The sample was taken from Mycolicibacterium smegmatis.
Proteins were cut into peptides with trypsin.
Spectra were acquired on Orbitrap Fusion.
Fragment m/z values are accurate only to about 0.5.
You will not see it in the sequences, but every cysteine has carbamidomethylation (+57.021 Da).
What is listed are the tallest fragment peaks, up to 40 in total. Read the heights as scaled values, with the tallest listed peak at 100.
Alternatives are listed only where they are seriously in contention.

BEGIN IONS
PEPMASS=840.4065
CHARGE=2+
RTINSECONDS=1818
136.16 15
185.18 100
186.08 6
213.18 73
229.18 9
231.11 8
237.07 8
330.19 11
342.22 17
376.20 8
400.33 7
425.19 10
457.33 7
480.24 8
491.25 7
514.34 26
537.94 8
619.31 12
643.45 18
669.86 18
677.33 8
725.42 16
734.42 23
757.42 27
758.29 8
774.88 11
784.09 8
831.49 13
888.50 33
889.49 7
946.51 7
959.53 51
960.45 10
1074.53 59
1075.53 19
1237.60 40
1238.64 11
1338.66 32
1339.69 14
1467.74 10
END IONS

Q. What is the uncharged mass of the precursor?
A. Mass (neutral) 1678.798 Da, computed as (m/z − 1.00728) × 2.

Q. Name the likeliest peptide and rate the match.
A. IVETYDAMNEGGPRK
Match probability: 0.99
Not ruled out: none in contention

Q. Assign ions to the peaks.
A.
400.33 y3
457.33 y4
514.34 y5
643.45 y6
757.42 y7
888.50 y8
959.53 y9
480.24 y9^2
1074.53 y10
537.94 y10^2
1237.60 y11
619.31 y11^2
1338.66 y12
669.86 y12^2
1467.74 y13
734.42 y13^2
784.09 y14^2
213.18 b2
342.22 b3
725.42 y13-H2O^2
774.88 y14-H2O^2
425.19 b4-H2O
185.18 a2
831.49 p-H2O^2
136.16 imm. Y
758.29 y7 iso1
889.49 y8 iso1
960.45 y9 iso1
1075.53 y10 iso1
1238.64 y11 iso1
1339.69 y12 iso1

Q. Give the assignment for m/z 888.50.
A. For m/z 888.50, the assignment is y8: the last 8 residues (MNEGGPRK), charge 1+.

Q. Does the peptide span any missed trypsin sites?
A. 1: after R14.

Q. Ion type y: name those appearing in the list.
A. y3, y4, y5, y6, y7, y8, y9, y10, y11, y12, y13 and y14.

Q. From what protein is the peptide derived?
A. 3-oxoacyl-(Acyl-carrier-protein) synthase 1 KasA (kasA, I7FPP0), residues 122 to 136.